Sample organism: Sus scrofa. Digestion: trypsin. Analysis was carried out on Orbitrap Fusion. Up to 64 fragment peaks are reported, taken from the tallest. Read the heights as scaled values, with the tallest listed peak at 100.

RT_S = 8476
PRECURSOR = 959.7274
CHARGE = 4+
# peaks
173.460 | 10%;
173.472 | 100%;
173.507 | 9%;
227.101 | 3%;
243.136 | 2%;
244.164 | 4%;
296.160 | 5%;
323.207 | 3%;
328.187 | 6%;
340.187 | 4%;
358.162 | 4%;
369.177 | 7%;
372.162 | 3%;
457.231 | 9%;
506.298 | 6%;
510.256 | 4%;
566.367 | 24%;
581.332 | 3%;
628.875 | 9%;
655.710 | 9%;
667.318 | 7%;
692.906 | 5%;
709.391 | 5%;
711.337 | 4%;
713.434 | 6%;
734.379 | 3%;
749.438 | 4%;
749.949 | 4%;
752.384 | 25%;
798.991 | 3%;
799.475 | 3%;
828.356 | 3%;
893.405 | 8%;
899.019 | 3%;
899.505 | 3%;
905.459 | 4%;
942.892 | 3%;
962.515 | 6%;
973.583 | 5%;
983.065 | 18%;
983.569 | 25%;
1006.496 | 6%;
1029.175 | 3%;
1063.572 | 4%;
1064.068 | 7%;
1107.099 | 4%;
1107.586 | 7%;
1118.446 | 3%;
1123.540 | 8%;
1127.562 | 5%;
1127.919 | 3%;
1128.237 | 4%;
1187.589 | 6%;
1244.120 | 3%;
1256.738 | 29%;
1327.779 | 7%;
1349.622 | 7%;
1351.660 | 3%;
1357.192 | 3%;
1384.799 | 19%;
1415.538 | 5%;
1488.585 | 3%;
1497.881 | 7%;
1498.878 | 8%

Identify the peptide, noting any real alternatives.
VDIEPPTPIC(cm)PEIC(cm)SC(cm)PAAEVLGAPSVFLFPPKPK
Confidence: 0.99

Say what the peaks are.
y11 at 1256.74 | b7 at 752.38 | y19(2+) isotope at 983.57 | y5 at 566.37 | y13 at 1384.80 | y19(2+) at 983.07 | b4 at 457.23 | y11(2+) at 628.88 | y19(3+) at 655.71 | b10 at 1123.54 | y14 isotope at 1498.88 | y12 at 1327.78 | y14 at 1497.88 | internal-PAAE at 369.18 | y20(2+) isotope at 1064.07 | b12 at 1349.62 | internal-PPTPI at 506.30 | y22(2+) at 1187.59 | b3 at 328.19 | y6 at 713.43 | b9 at 962.52 | y13(2+) at 692.91 | y20(3+) at 709.39 | internal-PPT at 296.16 | y8 at 973.58 | y20(2+) at 1063.57 | y14(2+) at 749.44 | y21(2+) at 1107.10 | internal-IEP at 340.19 | internal-DIE at 358.16 | y2 at 244.16 | internal-PIC(cm)PEI at 711.34 | internal-PAAEVL at 581.33 | internal-PPK at 323.21 | internal-PIC(cm) at 372.16 | y23(2+) at 1244.12 | y25(2+) at 1357.19 | b7-H2O at 734.38 | y17(2+) at 899.02 | y15(2+) at 798.99 | internal-EP at 227.10 | internal-IE at 243.14

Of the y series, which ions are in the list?
y2, y5, y6, y8, y11, y12, y13, y14, y15, y17, y19, y20, y21, y22, y23 and y25.

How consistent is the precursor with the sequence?
Theory gives m/z 959.7275; the error is then -0.1 ppm.